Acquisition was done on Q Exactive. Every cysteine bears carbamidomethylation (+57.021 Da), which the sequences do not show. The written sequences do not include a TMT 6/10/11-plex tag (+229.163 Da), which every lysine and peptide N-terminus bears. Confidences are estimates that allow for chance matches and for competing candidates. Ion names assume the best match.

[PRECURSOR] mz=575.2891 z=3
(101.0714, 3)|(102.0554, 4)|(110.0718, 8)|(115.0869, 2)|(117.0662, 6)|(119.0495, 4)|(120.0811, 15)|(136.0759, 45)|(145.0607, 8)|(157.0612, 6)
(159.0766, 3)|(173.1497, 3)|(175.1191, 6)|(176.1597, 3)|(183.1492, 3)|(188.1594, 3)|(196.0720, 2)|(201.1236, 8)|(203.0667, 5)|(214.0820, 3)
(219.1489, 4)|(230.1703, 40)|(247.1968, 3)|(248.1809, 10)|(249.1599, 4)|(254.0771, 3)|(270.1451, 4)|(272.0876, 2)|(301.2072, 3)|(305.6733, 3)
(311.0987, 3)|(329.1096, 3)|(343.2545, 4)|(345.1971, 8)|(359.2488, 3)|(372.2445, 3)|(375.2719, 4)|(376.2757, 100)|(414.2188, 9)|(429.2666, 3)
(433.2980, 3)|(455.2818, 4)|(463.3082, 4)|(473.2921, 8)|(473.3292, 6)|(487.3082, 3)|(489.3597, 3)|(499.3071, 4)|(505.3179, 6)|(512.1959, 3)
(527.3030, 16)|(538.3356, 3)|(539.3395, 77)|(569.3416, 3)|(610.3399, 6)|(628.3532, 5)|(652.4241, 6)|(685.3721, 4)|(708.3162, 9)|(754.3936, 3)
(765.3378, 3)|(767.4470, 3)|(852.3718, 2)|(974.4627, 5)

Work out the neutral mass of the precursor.
Applying (m/z − 1.00728) × 3 yields 1722.845 Da.

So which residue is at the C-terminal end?
Lysine (K).

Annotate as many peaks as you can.
  117.0662 int(GS-28)
  136.0759 imm(Y)
  145.0607 int(GS)
  159.0766 int(TG)
  203.0667 int(SD)
  230.1703 cleaved tag
  345.1971 b1
  359.2488 y1-17
  376.2757 y1
  414.2188 b2-98
  512.1959 b2
  527.3030 b3-98
  539.3395 y2
  628.3532 b4-98
  652.4241 y3
  685.3721 b5-98
  708.3162 b4-18
  765.3378 b5-18
  767.4470 y4
  852.3718 b6-18
  974.4627 b8-98

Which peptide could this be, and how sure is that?
DS(+79.97)LTGSSDLYK (confidence 0.99)

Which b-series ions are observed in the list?
b1 and b2.

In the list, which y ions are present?
y1, y2, y3 and y4.

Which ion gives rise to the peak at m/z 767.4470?
Ion: y4. m/z: 767.4470. Corresponds to the last 4 residues (DLYK), charge 1+.

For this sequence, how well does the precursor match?
The m/z calculates to 575.2900, so the error is -1.6 ppm.